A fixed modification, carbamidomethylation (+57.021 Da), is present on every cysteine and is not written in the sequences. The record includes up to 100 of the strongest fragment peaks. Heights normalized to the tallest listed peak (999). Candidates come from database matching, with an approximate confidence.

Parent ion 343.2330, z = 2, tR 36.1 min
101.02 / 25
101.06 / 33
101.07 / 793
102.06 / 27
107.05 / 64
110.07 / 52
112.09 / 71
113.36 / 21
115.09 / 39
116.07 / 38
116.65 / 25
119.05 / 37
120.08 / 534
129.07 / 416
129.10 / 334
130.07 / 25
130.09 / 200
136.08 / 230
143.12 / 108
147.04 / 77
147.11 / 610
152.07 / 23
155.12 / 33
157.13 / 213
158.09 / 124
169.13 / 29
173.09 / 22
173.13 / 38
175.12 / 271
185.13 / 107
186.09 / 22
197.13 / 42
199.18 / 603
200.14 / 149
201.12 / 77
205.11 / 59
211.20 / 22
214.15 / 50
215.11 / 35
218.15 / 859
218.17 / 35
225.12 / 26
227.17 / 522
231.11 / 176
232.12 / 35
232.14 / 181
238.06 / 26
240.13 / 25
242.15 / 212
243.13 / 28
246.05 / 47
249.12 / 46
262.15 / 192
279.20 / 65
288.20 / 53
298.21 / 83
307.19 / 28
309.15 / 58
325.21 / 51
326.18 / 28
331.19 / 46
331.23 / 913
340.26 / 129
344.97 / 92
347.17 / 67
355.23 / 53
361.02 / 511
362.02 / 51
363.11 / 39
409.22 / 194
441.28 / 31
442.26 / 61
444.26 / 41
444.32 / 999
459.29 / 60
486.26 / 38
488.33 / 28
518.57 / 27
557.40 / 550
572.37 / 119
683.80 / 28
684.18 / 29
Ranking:
1. GAIILAK: 0.45
2. GALIIAK: 0.25
3. GALILAK: 0.25
These differ only by I and L, which have the same mass.
Measured neutral mass: 684.451 Da
Annotation (best match): a(2) (101.07), b(2) (129.07), y(1)-H2O (129.10), y(1)-NH3 (130.09), y(1) (147.11), int AI-CO (157.13), int AI (185.13), int II-CO (199.18), y(2)-H2O (200.14), y(2)-NH3 (201.12), a(3) (214.15), y(2) (218.15), int II (227.17), b(3) (242.15), y(5) 2+ (279.20), int AII (298.21), y(3) (331.23), int IIL (340.26), b(4) (355.23), y(4) (444.32), y(5) (557.40)

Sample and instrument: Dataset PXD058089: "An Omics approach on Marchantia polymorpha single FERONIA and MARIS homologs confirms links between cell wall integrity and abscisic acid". Origin (species): Marchantia polymorpha. The protein sample was treated with trypsin for digestion. Instrument used: Q Exactive Plus. Fragmentation used: HCD.